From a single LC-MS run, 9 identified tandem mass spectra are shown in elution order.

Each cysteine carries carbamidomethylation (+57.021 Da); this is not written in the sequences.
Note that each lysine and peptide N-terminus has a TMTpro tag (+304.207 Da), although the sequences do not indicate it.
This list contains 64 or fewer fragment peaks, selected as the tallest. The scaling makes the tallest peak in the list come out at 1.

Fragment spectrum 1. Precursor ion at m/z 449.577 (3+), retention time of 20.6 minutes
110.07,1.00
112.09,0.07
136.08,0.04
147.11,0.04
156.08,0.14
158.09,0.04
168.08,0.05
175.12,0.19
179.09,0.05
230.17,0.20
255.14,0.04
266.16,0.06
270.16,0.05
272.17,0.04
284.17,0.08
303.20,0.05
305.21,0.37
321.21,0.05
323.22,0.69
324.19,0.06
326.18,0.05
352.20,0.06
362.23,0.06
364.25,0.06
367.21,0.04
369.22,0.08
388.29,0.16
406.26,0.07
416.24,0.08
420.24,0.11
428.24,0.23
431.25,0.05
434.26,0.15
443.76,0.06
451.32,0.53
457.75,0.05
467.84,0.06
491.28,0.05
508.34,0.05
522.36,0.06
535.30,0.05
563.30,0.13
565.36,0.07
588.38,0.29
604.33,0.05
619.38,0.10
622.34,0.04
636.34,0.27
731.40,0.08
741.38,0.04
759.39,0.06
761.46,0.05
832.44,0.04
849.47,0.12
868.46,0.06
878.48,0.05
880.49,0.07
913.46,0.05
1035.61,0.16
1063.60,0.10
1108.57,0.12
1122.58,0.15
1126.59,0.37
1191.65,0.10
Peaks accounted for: y1+ at 175.12, y2+ at 272.17, y3+ at 369.22, y8+ at 913.46, b1+ at 434.26, b2+ at 491.28, b3++ at 324.19, b5++ at 416.24, y1-NH3+ at 158.09, y2-NH3+ at 255.14, y3-NH3+ at 352.20, y6-CH4SO+ at 636.34, y8-CH4SO+ at 849.47, a1+ at 406.26, a3+ at 619.38, p-CH4SO+++ at 428.24, R-NH3 immonium at 112.09, intact tag at 305.21
Top candidate: EGRPSM(ox)PPR [strong]
Modified residues: oxidation on M6
Elemental formula: C50[13C]7H96N16[15N]2O17S
Cleavages seen: 7 of 8
Source protein: Ribosomal protein S6 kinase delta-1 (Rps6kc1, Q8BLK9)
Location: 431-439

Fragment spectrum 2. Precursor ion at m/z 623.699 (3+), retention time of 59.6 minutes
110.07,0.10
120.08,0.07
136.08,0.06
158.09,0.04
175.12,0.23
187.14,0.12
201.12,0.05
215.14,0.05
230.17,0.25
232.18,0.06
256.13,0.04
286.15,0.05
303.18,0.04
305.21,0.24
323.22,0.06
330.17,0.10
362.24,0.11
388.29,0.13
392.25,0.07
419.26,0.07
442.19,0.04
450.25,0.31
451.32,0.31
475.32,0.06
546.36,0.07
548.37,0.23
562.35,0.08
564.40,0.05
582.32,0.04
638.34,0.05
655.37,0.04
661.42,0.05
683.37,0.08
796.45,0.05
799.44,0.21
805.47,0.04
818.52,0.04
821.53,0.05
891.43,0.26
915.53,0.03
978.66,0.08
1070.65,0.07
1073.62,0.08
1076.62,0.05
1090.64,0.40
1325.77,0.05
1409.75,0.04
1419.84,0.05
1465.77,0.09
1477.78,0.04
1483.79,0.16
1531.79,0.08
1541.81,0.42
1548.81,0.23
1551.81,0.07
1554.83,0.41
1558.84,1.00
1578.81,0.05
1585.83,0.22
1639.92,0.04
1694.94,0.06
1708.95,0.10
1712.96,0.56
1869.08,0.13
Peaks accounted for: y1+ at 175.12, y2+ at 303.18, y3+ at 450.25, y8+ at 891.43, b1+ at 362.24, b2+ at 475.32, b3+ at 546.36, b4+ at 978.66, b9+ at 1419.84, y1-NH3+ at 158.09, y2-NH3+ at 286.15, p+ at 1869.08, F immonium at 120.08, intact tag at 305.21
Top candidate: GIAKPASADFQR [very strong]
Modified residues: only the fixed ones
Elemental formula: C71[13C]14H139N19[15N]4O23
Cleavages seen: 7 of 11
Source protein: Immunoglobulin-binding protein 1 (Igbp1, Q61249)
Location: 285-296

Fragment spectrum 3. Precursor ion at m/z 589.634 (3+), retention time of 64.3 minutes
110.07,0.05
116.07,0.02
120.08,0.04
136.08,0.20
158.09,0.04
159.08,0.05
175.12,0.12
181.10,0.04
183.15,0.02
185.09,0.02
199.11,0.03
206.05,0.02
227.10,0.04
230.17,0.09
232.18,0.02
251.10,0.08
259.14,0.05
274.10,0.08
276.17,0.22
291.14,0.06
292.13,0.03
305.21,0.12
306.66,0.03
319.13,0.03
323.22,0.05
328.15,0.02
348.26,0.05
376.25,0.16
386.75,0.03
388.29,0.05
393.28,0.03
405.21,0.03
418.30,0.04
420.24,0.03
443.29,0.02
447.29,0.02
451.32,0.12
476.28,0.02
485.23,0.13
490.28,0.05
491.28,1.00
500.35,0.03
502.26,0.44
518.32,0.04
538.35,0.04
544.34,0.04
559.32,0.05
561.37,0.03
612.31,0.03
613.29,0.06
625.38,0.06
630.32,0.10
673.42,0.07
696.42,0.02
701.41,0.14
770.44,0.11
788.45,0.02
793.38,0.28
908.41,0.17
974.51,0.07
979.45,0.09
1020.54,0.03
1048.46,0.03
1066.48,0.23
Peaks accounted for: y1+ at 175.12, y2+ at 276.17, y3+ at 405.21, y4+ at 502.26, y5+ at 630.32, y6+ at 793.38, y7+ at 908.41, y8+ at 979.45, y9+ at 1066.48, b1+ at 376.25, b2+ at 491.28, b4+ at 701.41, b5+ at 788.45, b7+ at 974.51, y1-NH3+ at 158.09, y2-NH3+ at 259.14, y4-NH3+ at 485.23, y5-H2O+ at 612.31, y5-NH3+ at 613.29, y5-H2O++ at 306.66, y9-H2O+ at 1048.46, b5-H2O+ at 770.44, a1+ at 348.26, a4+ at 673.42, internal SA at 159.08, internal PE-CO at 199.11, internal PE at 227.10, internal SAD at 274.10, internal YQ at 292.13, internal PET at 328.15, Y immonium at 136.08, intact tag at 305.21
Top candidate: ADPLSADYQPETR [very strong]
Modified residues: only the fixed ones
Elemental formula: C70[13C]7H120N18[15N]2O27
Cleavages seen: 11 of 12
Source protein: Heparan-alpha-glucosaminide N-acetyltransferase (Hgsnat, Q3UDW8)
Location: 242-254

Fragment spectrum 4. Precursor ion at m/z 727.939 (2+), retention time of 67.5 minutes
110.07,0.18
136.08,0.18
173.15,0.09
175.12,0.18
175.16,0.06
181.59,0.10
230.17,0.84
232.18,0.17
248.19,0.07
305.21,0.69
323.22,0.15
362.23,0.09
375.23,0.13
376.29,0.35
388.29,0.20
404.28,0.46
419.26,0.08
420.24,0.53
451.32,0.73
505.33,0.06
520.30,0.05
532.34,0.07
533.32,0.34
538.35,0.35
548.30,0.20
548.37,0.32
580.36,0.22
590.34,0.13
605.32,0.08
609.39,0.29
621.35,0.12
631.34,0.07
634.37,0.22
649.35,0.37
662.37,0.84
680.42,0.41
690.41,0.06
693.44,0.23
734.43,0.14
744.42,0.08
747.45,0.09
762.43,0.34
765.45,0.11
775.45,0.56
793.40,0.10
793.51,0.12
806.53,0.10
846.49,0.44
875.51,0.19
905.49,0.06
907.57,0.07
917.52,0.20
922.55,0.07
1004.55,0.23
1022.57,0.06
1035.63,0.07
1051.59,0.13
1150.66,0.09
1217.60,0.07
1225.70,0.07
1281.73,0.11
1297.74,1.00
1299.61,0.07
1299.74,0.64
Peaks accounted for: y1+ at 451.32, y2+ at 580.36, y3+ at 693.44, y4+ at 806.53, y5+ at 907.57, y6+ at 1035.63, b1+ at 420.24, b2+ at 548.30, b3+ at 649.35, b4+ at 762.43, b5+ at 875.51, b6+ at 1004.55, b3-H2O+ at 631.34, b4-H2O+ at 744.42, a2+ at 520.30, a3+ at 621.35, a4+ at 734.43, intact tag at 305.21
Top candidate: DQTILEK [strong]; or DQTLIEK [very weak]
These differ only by I and L, which have the same mass.
Modified residues: only the fixed ones
Elemental formula: C52[13C]14H113N11[15N]4O20
Cleavages seen: 6 of 6

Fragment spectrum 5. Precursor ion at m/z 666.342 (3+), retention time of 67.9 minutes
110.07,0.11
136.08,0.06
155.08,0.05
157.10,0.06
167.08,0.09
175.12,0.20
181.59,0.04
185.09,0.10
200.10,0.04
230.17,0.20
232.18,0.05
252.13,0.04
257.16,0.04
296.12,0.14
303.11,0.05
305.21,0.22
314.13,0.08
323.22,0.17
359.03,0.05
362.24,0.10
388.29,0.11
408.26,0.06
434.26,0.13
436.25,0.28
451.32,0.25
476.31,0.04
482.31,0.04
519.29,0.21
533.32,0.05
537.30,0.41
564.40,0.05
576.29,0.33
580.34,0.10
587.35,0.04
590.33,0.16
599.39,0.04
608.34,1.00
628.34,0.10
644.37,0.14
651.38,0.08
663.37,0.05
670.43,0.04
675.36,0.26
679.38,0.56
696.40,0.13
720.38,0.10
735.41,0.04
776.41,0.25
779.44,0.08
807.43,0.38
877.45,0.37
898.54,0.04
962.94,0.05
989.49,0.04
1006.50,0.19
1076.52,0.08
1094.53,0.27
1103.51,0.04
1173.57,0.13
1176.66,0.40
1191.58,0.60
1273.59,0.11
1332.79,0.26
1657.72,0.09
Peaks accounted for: y1+ at 175.12, y5+ at 576.29, y6+ at 675.36, y7+ at 776.41, y8+ at 877.45, y9+ at 1006.50, b1+ at 436.25, b2+ at 537.30, b3+ at 608.34, b4+ at 679.38, b5+ at 807.43, y2-NH3+ at 257.16, b2-H2O+ at 519.29, b3-H2O+ at 590.33, a1+ at 408.26, a3+ at 580.34, a4+ at 651.38, a5+ at 779.44, internal VG at 157.10, internal PS-H2O at 167.08, internal PS at 185.09, internal AQ at 200.10, internal PSE-H2O at 296.12, internal GNM at 303.11, internal PSE at 314.13, intact tag at 305.21
Top candidate: MTAAQPSETTVGNMVR [very strong]
Modified residues: only the fixed ones
Elemental formula: C76[13C]7H142N22[15N]2O28S2
Cleavages seen: 11 of 15
Source protein: Translation initiation factor eIF2B subunit beta (Eif2b2, Q99LD9)
Location: 68-83

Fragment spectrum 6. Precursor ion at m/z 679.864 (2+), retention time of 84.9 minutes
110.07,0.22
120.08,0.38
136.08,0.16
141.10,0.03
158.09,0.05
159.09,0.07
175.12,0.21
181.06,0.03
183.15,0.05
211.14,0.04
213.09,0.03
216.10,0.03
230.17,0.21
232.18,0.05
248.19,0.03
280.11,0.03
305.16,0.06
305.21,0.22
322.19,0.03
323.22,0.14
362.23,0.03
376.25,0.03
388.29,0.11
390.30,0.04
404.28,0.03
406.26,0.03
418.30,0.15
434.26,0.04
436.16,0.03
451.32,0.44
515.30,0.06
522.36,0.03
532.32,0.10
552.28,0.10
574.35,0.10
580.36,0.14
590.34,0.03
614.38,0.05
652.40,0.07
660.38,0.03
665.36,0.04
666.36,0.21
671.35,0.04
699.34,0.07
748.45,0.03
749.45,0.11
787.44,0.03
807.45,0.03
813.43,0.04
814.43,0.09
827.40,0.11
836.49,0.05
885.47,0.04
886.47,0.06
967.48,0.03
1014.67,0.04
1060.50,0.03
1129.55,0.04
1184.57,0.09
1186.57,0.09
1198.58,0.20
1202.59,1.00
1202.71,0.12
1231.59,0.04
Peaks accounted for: y1+ at 175.12, y2+ at 322.19, y4+ at 532.32, y5+ at 660.38, y6+ at 807.45, y7+ at 967.48, b2+ at 552.28, b3+ at 699.34, b4+ at 827.40, y1-NH3+ at 158.09, y2-NH3+ at 305.16, y4-NH3+ at 515.30, p-NH3++ at 671.35, internal CFQ at 436.16, F immonium at 120.08, intact tag at 305.21
Top candidate: SCFQPLFR [very strong]
Modified residues: only the fixed ones
Elemental formula: C56[13C]7H96N14[15N]2O15S
Cleavages seen: 6 of 7

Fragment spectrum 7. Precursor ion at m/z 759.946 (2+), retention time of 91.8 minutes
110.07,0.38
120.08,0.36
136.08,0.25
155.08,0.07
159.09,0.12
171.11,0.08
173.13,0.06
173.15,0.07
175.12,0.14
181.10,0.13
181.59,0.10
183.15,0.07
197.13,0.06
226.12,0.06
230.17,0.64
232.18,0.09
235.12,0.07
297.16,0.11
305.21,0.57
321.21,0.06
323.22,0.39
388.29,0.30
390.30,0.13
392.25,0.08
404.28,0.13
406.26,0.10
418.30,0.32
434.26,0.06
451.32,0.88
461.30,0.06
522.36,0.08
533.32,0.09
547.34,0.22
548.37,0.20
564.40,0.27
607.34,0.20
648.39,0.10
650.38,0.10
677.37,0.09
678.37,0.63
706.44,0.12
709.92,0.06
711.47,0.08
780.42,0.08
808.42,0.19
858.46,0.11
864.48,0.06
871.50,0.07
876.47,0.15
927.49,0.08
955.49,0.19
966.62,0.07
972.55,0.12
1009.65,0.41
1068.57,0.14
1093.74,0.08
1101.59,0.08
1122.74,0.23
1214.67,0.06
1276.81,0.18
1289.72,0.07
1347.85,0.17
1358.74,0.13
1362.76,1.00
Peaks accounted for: y1+ at 451.32, y2+ at 564.40, y3+ at 711.47, y4+ at 871.50, y5+ at 972.55, y6+ at 1101.59, b1+ at 418.30, b2+ at 547.34, b3+ at 648.39, b4+ at 808.42, b5+ at 955.49, b6+ at 1068.57, a1+ at 390.30, a4+ at 780.42, a5+ at 927.49, F immonium at 120.08, intact tag at 305.21
Top candidate: LETCFLK [very strong]
Modified residues: only the fixed ones
Elemental formula: C57[13C]14H117N11[15N]4O18S
Cleavages seen: 6 of 6
Source protein: Fibrillin-1 (Fbn1, Q61554)
Location: 957-963

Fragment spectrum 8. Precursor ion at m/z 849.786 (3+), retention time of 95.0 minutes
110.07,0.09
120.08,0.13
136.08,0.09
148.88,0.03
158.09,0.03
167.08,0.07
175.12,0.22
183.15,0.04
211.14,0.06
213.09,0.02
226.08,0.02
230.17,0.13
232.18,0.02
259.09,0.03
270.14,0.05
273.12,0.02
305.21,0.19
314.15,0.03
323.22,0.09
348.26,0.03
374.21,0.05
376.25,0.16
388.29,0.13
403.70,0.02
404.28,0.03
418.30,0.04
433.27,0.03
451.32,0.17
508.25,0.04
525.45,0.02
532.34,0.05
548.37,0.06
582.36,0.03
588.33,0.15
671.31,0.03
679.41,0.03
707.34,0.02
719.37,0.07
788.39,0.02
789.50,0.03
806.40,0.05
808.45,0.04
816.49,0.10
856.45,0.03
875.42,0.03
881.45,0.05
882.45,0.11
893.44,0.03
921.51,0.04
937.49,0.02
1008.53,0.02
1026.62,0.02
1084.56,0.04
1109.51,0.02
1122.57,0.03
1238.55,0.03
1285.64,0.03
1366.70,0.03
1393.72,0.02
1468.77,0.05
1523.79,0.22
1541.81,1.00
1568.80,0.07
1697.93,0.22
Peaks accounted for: y1+ at 451.32, y2+ at 582.36, y5+ at 921.51, b1+ at 433.27, b2+ at 532.34, b3+ at 679.41, b4+ at 808.45, b5+ at 937.49, b6+ at 1008.53, b7+ at 1122.57, b8+ at 1285.64, F immonium at 120.08, Y immonium at 136.08, intact tag at 305.21
Top candidate: QVFEEANYEVIPNQMK [strong]
Modified residues: only the fixed ones
Elemental formula: C102[13C]14H181N23[15N]4O34S
Cleavages seen: 11 of 15
Source protein: Cytoplasmic dynein 2 heavy chain 1 (Dync2h1, Q45VK7)
Location: 1945-1960

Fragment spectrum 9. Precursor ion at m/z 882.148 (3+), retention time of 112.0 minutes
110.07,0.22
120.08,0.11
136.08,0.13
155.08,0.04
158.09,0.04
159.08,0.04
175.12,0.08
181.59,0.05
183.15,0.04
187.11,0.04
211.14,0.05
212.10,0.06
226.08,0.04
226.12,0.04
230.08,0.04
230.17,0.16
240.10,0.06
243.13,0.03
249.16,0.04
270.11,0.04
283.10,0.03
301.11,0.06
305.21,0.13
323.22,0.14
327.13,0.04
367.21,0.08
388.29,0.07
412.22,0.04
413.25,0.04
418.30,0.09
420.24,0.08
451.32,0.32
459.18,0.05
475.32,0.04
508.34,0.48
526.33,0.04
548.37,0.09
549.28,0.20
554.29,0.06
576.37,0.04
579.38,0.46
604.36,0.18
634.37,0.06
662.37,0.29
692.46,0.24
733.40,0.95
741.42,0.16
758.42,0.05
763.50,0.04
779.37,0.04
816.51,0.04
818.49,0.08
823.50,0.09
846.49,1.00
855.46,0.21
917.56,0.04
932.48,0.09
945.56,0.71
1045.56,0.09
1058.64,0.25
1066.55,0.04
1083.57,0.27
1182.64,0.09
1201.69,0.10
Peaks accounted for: y1+ at 451.32, y2+ at 508.34, y3+ at 579.38, y4+ at 692.46, y5+ at 763.50, b1+ at 420.24, b2+ at 549.28, b3+ at 662.37, b4+ at 733.40, b5+ at 846.49, b6+ at 945.56, b7+ at 1058.64, a3+ at 634.37, a5+ at 818.49, a6+ at 917.56, internal GT at 159.08, internal DN at 230.08, internal EI at 243.13, internal DNA at 301.11, Y immonium at 136.08, intact tag at 305.21
Top candidate: DEIALVLYGTDGTDNALAGK [very strong]
Modified residues: only the fixed ones
Elemental formula: C104[13C]14H192N24[15N]4O39
Cleavages seen: 12 of 19
Source protein: X-ray repair cross-complementing protein 5 (Xrcc5, P27641)
Location: 52-71

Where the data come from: Sample species: Mus musculus. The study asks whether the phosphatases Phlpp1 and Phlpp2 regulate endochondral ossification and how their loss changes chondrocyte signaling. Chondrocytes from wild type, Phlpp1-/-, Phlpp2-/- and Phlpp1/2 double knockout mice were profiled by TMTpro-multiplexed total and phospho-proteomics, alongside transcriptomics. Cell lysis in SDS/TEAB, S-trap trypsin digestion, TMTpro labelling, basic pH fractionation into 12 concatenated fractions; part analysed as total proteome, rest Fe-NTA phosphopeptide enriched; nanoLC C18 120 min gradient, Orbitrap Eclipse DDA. Experimental condition: material: chondrocytes; extract: total protein (unenriched); fraction: 01. Peptides were generated by digestion with trypsin.